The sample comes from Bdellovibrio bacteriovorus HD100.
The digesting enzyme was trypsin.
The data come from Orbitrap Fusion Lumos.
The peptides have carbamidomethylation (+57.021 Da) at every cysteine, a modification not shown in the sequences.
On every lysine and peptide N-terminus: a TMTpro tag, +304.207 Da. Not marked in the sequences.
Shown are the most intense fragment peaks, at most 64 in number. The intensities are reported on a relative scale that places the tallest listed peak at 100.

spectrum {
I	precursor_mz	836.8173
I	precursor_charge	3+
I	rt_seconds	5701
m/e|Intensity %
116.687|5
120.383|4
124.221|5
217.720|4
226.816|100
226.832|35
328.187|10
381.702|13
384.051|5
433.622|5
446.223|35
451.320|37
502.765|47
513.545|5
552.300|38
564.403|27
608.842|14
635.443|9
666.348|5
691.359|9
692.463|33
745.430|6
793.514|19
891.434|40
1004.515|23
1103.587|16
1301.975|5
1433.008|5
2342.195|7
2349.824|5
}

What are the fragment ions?
328.187 = internal VID; 451.320 = y_1; 564.403 = y_2; 635.443 = y_3; 691.359 = b_4; 692.463 = y_4; 793.514 = y_5; 891.434 = b_6; 1004.515 = b_7; 1103.587 = b_8

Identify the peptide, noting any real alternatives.
GAEEAELVIDVATLTGAIK (confidence 99%)